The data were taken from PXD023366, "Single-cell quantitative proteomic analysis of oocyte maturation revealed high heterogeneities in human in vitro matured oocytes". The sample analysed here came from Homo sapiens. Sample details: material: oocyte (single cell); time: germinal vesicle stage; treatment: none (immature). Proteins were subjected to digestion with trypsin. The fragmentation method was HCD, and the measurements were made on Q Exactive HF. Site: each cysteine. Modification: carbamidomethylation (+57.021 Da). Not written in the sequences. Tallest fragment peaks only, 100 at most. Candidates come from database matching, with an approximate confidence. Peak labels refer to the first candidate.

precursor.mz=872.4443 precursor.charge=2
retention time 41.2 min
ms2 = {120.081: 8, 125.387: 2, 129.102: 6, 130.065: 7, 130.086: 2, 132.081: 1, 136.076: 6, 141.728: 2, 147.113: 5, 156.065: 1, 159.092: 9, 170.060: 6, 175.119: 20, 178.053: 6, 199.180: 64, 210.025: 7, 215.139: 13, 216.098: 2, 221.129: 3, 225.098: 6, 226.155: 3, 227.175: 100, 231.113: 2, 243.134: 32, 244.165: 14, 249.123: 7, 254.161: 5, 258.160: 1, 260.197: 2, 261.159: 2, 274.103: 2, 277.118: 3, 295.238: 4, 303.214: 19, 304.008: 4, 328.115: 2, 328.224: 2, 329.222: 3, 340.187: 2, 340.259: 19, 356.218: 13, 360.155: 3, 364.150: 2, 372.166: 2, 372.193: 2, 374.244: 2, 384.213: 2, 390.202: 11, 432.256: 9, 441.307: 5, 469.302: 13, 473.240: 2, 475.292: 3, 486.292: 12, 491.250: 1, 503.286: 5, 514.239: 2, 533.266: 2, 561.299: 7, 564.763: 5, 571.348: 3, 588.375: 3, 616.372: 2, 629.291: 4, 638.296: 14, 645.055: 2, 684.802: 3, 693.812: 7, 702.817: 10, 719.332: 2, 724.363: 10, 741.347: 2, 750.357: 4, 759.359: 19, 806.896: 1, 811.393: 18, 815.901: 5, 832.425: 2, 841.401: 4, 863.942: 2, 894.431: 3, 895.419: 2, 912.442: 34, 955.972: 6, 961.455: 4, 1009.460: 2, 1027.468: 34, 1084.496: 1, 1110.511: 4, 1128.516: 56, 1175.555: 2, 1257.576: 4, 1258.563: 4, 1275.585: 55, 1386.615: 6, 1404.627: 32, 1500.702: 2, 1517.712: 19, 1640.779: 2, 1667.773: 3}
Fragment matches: y1 +R 175.119, y2 +K 303.214, y3 +E 432.256, y4 +E 561.299, y5 +Y 724.363, y6 +S 811.393, y7 +T 912.442, y8 +D 1027.468, y8^2 514.239, y9 +T 1128.516, y9^2 564.763, y10 +F 1275.585, y10^2 638.296, y11 +E 1404.627, y11^2 702.817, y12 +L 1517.712, y12^2 759.359, y13^2 +L 815.901, b2 +LL 227.175, b3 +L 340.259, b4 +E 469.302, b5 +F 616.372, y7-H2O 894.431, y7-NH3 895.419, y8-H2O 1009.460, y9-H2O 1110.511, y10-H2O 1257.576, y10-NH3 1258.563, y10-H2O^2 629.291, y11-H2O 1386.615, y11-H2O^2 693.812, y12-H2O^2 750.357, y13-H2O^2 806.896, a2 199.180, a4 441.307, a5 588.375, int LE-CO 215.139, int FT-CO 221.129, int FT-H2O 231.113, int LE 243.134, int FT 249.123, int EF 277.118, int LLE 356.218, int FTD 364.150, int LEF-H2O 372.193, int LEF 390.202, int LEFT 491.250, int LLEF 503.286, immonium F 120.081, immonium Y 136.076
Proposed peptide: LLLEFTDTSYEEKR (secure)
PTMs: none
Chemical formula: C78H122N18O27
Precursor error: +0.8 ppm
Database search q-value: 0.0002
Taxon: Homo sapiens